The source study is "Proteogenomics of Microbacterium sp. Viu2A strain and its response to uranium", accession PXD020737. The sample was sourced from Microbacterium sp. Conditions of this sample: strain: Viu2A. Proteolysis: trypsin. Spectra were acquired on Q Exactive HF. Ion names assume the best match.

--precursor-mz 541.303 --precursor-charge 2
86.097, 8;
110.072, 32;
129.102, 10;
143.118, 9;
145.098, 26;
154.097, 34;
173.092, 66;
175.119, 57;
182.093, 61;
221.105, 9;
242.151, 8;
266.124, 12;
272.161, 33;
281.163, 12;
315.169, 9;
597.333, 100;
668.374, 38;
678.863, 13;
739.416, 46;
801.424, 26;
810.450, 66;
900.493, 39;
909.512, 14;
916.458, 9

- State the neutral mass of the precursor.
  The expression (m/z − 1.00728) × 2 evaluates to 1080.591 Da.

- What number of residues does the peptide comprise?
  A total of 11 residues.

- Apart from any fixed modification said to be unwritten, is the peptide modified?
  Negative.

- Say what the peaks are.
  a2 at 145.098 | b2 at 173.092 | y1 at 175.119 | int AVA at 242.151 | b3 at 272.161 | y5 at 597.333 | y6 at 668.374 | y7 at 739.416 | y8 at 810.450 | y9 at 909.512

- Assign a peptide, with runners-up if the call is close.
  TAVAAAPEPVR
Confidence: near certain, 99%
Runners-up: none

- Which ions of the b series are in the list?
  b2 and b3.

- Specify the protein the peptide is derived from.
  LysR family transcriptional regulator (NMQ05_11980, A0ACD4B303, Microbacterium maritypicum), residues 69 to 79 (other genes whose proteins hold it: 1).

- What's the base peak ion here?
  Peak m/z 597.333 -> y5: the last 5 residues (PEPVR), charge 1+.

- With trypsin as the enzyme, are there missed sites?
  None present.